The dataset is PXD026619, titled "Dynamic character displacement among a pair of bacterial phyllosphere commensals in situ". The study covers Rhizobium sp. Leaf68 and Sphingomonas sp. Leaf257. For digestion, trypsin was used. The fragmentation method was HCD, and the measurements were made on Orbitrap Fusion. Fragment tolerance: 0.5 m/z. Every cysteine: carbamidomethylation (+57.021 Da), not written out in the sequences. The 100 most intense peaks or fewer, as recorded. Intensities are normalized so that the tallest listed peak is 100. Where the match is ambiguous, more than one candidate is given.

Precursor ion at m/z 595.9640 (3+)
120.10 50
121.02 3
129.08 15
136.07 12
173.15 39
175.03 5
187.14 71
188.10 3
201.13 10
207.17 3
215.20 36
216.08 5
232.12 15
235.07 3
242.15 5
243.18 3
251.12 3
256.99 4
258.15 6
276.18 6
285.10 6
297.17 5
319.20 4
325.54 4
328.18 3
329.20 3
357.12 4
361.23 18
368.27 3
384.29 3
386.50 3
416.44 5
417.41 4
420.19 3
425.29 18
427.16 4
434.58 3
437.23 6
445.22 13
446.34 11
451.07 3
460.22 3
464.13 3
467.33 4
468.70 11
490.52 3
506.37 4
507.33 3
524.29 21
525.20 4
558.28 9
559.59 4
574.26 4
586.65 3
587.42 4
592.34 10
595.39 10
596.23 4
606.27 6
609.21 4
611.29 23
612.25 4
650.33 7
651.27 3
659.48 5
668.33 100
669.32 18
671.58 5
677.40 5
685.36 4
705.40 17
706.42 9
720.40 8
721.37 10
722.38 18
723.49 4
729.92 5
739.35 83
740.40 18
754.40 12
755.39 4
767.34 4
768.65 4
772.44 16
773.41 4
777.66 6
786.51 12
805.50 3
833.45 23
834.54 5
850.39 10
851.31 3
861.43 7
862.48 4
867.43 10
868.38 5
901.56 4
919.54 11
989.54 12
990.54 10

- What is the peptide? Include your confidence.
  TLIKDGGSFQAGSYEGR - confident, 99%

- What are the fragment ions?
  120.10: immonium F, 136.07: immonium Y, 187.14: a2, 215.20: b2, 232.12: y2, 328.18: b3, 361.23: y3, 425.29: y8-H2O++, 524.29: y4, 525.20: y4 M+1, 611.29: y5, 612.25: y5 M+1, 650.33: y6-H2O, 668.33: y6, 669.32: y6 M+1, 685.36: b7, 722.38: y7-NH3, 723.49: y7-NH3 M+1, 729.92: y14++, 739.35: y7, 740.40: y7 M+1, 754.40: b8-H2O, 772.44: b8, 773.41: b8 M+1, 786.51: y15++, 850.39: y8-NH3, 851.31: y8-NH3 M+1, 867.43: y8, 868.38: y8 M+1, 919.54: b9

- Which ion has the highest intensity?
  You are looking at y6 at m/z 668.33, which corresponds to the last 6 residues (GSYEGR), charge 1+.

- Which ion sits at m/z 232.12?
  The ion y2 accounts for m/z 232.12: the last 2 residues (GR), charge 1+.